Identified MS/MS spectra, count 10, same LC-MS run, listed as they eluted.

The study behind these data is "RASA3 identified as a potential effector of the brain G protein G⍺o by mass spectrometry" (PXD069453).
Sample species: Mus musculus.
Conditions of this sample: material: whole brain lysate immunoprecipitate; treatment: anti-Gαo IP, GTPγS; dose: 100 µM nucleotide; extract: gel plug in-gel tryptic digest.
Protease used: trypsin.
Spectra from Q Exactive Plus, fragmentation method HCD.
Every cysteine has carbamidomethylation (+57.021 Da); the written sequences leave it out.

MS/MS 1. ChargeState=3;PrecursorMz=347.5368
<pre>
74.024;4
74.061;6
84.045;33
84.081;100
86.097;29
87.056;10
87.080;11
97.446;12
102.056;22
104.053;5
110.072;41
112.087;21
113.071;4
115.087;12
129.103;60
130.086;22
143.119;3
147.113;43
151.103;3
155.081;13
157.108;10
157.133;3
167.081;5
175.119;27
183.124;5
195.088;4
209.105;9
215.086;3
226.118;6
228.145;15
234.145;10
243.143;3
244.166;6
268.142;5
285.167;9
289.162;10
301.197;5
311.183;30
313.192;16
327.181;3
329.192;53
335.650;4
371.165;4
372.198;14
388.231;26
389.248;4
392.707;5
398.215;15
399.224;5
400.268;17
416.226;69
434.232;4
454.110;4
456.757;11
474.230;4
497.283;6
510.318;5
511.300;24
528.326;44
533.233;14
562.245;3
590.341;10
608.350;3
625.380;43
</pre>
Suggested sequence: RATSPQRPK
Assignment confidence: confident
Not ruled out: none close
Fragment annotation: 74.061 [y1(2+)]; 84.045 [imm(Q-NH3)]; 84.081 [imm(K-NH3)]; 112.087 [imm(R-NH3)]; 129.103 [y1-H2O]; 130.086 [y1-NH3]; 147.113 [y1]; 226.118 [internal PQ]; 228.145 [b2]; 244.166 [y2]; 285.167 [internal QR]; 301.197 [a3]; 311.183 [b3-H2O]; 313.192 [y5(2+)]; 329.192 [b3]; 388.231 [a4]; 398.215 [b4-H2O]; 399.224 [b7(2+)]; 400.268 [y3]; 416.226 [b4]; 510.318 [y4-H2O]; 511.300 [y4-NH3]; 528.326 [y4]; 608.350 [y5-NH3]; 625.380 [y5]

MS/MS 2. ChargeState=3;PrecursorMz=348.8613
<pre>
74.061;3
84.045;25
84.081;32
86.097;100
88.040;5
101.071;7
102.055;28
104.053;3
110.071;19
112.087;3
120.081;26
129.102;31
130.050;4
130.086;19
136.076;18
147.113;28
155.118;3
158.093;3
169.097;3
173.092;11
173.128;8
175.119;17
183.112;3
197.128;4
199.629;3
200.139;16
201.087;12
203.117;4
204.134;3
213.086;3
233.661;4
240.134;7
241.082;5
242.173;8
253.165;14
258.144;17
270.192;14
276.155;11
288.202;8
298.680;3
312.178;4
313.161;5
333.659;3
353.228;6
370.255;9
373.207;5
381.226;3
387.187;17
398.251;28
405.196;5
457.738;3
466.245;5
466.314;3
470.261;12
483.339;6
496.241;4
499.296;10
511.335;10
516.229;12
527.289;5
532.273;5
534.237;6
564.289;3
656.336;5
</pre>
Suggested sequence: IRQLEEEK
Assignment confidence: confident
Not ruled out: none close
Fragment annotation: 74.061 [y1(2+)]; 84.045 [imm(E-H2O)]; 84.081 [imm(K-NH3)]; 86.097 [imm(L/I)]; 101.071 [imm(Q)]; 102.055 [imm(E)]; 112.087 [imm(R-NH3)]; 129.102 [y1-H2O]; 130.086 [y1-NH3]; 147.113 [y1]; 199.629 [b3(2+)]; 253.165 [b2-NH3]; 258.144 [y2-H2O]; 270.192 [b2]; 276.155 [y2]; 312.178 [b5-NH3(2+)]; 370.255 [a3]; 381.226 [b3-NH3]; 387.187 [y3-H2O]; 398.251 [b3]; 405.196 [y3]; 466.245 [y7(2+)]; 483.339 [a4]; 511.335 [b4]; 516.229 [y4-H2O]; 527.289 [internal RQLE]; 534.237 [y4]

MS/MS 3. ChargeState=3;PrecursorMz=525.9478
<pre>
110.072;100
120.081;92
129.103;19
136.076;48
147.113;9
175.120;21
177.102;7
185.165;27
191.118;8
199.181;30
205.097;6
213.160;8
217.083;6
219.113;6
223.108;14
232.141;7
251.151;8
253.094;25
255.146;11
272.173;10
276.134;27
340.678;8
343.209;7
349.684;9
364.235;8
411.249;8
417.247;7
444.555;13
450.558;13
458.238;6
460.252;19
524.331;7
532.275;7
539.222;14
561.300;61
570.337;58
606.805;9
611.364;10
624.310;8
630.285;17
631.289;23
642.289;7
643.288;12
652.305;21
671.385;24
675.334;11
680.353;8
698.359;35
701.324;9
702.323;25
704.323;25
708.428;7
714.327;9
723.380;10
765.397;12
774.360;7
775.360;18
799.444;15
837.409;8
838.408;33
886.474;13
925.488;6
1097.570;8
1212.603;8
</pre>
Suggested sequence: LIHDTANIHTSTPR
Assignment confidence: confident
Not ruled out: none close
Fragment annotation: 110.072 [imm(H)]; 175.120 [y1]; 199.181 [a2]; 255.146 [y2-NH3]; 272.173 [y2]; 340.678 [y6-H2O(2+)]; 349.684 [y6(2+)]; 364.235 [b3]; 450.558 [y12(3+)]; 460.252 [y4]; 561.300 [y5]; 606.805 [y11(2+)]; 675.334 [y12(2+)]; 680.353 [y6-H2O]; 698.359 [y6]; 765.397 [b7]; 925.488 [y8]; 1097.570 [y10]; 1212.603 [y11]

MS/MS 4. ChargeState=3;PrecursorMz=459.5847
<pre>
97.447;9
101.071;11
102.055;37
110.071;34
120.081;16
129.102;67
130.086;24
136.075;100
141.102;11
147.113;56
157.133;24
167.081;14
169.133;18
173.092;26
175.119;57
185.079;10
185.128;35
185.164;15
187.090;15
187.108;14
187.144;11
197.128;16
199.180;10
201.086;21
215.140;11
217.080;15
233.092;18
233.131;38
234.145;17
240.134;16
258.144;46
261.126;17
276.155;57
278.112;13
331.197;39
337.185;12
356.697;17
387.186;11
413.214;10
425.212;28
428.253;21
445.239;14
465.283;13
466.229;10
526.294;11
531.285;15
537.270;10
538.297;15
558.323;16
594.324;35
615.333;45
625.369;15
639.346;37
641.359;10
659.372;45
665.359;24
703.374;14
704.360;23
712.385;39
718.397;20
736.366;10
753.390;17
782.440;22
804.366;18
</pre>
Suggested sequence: KPPAAEAPPLEEK
Assignment confidence: confident
Not ruled out: none close
Fragment annotation: 102.055 [imm(E)]; 129.102 [y1-H2O]; 130.086 [y1-NH3]; 147.113 [y1]; 240.134 [internal PAA]; 258.144 [y2-H2O]; 276.155 [y2]; 337.185 [internal PPAA]; 356.697 [y6(2+)]; 387.186 [y3-H2O]; 465.283 [b5]; 466.229 [internal PPAAE]; 594.324 [b6]; 615.333 [y5]; 665.359 [b7]; 712.385 [y6]
Probably co-isolated: M[+15.9949]LTINPSK [z=2] - 234.145 [y2]; 261.126 [b2]; 331.197 [y3]; 445.239 [y4]; 558.323 [y5]; 659.372 [y6]

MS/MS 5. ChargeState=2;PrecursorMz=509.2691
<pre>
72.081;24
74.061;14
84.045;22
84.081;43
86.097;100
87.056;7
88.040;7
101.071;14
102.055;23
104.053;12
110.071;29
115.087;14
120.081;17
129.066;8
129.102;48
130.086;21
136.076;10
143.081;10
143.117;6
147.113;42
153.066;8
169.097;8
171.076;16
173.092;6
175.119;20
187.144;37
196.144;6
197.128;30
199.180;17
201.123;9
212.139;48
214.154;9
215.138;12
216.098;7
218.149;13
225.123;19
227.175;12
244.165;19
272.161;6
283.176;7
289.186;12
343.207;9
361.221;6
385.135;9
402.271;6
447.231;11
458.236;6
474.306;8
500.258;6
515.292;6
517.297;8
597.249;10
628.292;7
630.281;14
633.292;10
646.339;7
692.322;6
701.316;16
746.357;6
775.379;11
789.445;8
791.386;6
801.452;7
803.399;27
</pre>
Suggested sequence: QLEEDIAAK selected as M+1
Assignment confidence: fairly confident
Not ruled out: TLGLADSGQR (doubtful)
The fragments do not clearly separate these candidates.
Fragment annotation (first sequence): 84.045 [imm(E-H2O)]; 84.081 [imm(K-NH3)]; 86.097 [imm(L/I)]; 88.040 [imm(D)]; 101.071 [a1]; 102.055 [imm(E)]; 129.102 [y1-H2O]; 130.086 [y1-NH3]; 147.113 [y1]; 201.123 [y2-NH3]; 214.154 [a2]; 218.149 [y2]; 225.123 [b2-NH3]; 272.161 [y3-NH3]; 289.186 [y3]; 402.271 [y4]; 500.258 [parent-NH3(2+)]; 517.297 [y5]; 597.249 [b5-H2O]; 646.339 [y6]; 775.379 [y7]

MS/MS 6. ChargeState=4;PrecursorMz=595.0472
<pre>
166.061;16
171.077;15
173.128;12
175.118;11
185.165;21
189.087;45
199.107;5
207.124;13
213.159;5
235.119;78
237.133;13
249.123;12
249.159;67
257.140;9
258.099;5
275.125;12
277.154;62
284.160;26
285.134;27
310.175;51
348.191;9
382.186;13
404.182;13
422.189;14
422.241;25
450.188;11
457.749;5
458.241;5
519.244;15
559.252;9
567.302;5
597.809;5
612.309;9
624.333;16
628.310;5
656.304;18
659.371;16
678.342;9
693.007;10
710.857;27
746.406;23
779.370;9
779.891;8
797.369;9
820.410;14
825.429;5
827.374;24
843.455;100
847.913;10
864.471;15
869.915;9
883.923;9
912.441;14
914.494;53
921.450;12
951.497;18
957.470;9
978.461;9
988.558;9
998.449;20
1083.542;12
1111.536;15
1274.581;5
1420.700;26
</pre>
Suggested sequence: TSLPHFHHPETTRPDSNIYK
Assignment confidence: fairly confident
Not ruled out: none close
Fragment annotation: 171.077 [b2-H2O]; 189.087 [b2]; 284.160 [b3-H2O]; 310.175 [y2]; 382.186 [internal PHF]; 519.244 [internal PHFH]; 559.252 [internal HFHH]; 597.809 [y10(2+)]; 624.333 [y5]; 656.304 [internal PHFHH]; 710.857 [y12(2+)]; 820.410 [b7]; 847.913 [y14(2+)]; 921.450 [y15(2+)]; 957.470 [b8]; 1420.700 [y12]

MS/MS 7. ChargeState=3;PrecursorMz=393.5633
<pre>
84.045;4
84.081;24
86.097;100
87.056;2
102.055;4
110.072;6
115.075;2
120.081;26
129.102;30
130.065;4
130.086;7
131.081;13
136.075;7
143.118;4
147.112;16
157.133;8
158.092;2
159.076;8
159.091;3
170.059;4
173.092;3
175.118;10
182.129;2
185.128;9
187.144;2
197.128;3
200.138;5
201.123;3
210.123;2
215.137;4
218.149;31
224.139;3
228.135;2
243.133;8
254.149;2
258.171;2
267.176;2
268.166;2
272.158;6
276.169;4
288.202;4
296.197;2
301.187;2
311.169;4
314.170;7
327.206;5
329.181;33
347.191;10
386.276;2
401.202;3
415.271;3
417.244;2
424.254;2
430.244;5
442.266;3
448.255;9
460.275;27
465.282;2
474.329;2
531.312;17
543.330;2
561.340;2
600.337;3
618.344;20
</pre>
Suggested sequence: FKATISALEAK
Assignment confidence: confident
Not ruled out: none close
Fragment annotation: 84.045 [imm(E-H2O)]; 84.081 [imm(K-NH3)]; 86.097 [imm(L/I)]; 102.055 [imm(E)]; 120.081 [imm(F)]; 129.102 [y1-H2O]; 130.086 [y1-NH3]; 131.081 [internal SA-CO]; 147.112 [y1]; 157.133 [internal AL-CO]; 159.076 [internal SA]; 173.092 [internal AT]; 185.128 [internal AL]; 187.144 [internal TI-CO]; 197.128 [internal TI-H2O]; 200.138 [y2-H2O]; 201.123 [y2-NH3]; 215.137 [internal TI]; 218.149 [y2]; 243.133 [internal LE]; 254.149 [internal ISA-H2O]; 272.158 [internal ISA]; 276.169 [b2]; 301.187 [internal KAT]; 314.170 [internal ALE]; 329.181 [y3-H2O]; 347.191 [y3]; 401.202 [internal SALE]; 430.244 [b4-H2O]; 442.266 [y4-H2O]; 448.255 [b4]; 460.275 [y4]; 531.312 [y5]; 543.330 [b5-H2O]; 561.340 [b5]; 600.337 [y6-H2O]; 618.344 [y6]

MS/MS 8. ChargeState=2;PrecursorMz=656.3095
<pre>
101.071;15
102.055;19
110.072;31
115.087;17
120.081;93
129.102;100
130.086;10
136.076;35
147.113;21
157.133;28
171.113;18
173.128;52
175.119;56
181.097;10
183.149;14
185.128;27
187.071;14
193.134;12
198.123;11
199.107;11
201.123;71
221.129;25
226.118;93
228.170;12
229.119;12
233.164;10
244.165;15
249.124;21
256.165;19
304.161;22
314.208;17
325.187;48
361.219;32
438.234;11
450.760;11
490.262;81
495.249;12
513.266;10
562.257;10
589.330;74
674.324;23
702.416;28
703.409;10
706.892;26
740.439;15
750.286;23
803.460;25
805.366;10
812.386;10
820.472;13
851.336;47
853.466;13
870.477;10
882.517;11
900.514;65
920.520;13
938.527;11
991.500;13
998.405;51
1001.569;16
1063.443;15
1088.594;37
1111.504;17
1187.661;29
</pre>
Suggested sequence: SLLFTSEDDER
Assignment confidence: confident
Not ruled out: none close
Fragment annotation: 102.055 [imm(E)]; 120.081 [imm(F)]; 173.128 [a2]; 175.119 [y1]; 201.123 [b2]; 304.161 [y2]; 314.208 [b3]; 750.286 [y6]; 851.336 [y7]; 998.405 [y8]

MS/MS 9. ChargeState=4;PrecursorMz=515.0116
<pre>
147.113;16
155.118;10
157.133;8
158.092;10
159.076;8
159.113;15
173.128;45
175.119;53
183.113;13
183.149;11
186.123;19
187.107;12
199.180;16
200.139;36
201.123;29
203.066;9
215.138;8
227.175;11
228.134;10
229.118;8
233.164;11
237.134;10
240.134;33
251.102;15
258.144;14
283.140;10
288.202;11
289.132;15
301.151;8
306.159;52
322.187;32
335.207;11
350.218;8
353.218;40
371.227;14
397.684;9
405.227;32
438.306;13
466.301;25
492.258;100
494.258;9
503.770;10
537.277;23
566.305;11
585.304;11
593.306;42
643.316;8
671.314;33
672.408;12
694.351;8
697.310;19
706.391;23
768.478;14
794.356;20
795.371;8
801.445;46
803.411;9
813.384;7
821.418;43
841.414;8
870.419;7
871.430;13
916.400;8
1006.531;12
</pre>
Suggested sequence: EKILSSDDYGKDLTSVMR
Assignment confidence: confident
Not ruled out: none close
Fragment annotation: 158.092 [y1-NH3]; 159.113 [internal SV-CO]; 173.128 [internal LS-CO]; 175.119 [y1]; 183.113 [internal LS-H2O]; 186.123 [internal GK]; 187.107 [internal SV]; 199.180 [internal IL-CO]; 201.123 [internal LS]; 203.066 [internal SD]; 215.138 [internal LT]; 227.175 [internal IL]; 229.118 [internal DL]; 240.134 [b2-H2O]; 258.144 [b2]; 289.132 [y2-NH3]; 301.151 [internal GKD]; 306.159 [y2]; 353.218 [b3-H2O]; 371.227 [b3]; 405.227 [y3]; 466.301 [b4-H2O]; 492.258 [y4]; 503.770 [y9(2+)]; 585.304 [y10(2+)]; 593.306 [y5]; 706.391 [y6]; 803.411 [y7-H2O]; 821.418 [y7]; 870.419 [b8-H2O]; 1006.531 [y9]

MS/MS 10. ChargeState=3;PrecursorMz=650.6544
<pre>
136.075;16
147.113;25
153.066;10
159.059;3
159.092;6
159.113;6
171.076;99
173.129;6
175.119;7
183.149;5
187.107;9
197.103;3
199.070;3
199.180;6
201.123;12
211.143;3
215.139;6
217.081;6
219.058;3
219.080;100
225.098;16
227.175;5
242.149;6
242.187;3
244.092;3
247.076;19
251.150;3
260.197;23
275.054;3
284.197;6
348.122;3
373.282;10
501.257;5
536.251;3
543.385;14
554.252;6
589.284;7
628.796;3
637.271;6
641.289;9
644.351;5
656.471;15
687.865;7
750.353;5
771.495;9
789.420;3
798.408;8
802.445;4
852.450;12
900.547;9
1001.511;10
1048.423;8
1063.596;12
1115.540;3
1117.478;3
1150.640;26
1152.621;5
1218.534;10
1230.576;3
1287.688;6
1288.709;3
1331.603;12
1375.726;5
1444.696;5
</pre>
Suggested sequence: DMTDISHSYEDLGLLLK
Assignment confidence: confident
Not ruled out: none close
Fragment annotation: 136.075 [imm(Y)]; 147.113 [y1]; 173.129 [internal IS-CO]; 197.103 [internal SH-CO]; 199.070 [internal TD-H2O]; 199.180 [internal LL-CO]; 201.123 [internal IS]; 217.081 [internal TD]; 219.080 [a2]; 225.098 [internal SH]; 227.175 [internal LL]; 242.187 [y2-H2O]; 247.076 [b2]; 260.197 [y2]; 284.197 [internal LGL]; 348.122 [b3]; 373.282 [y3]; 543.385 [y5]; 644.351 [y11(2+)]; 656.471 [y6]; 687.865 [y12(2+)]; 771.495 [y7]; 852.450 [y15(2+)]; 900.547 [y8]; 1063.596 [y9]; 1150.640 [y10]; 1287.688 [y11]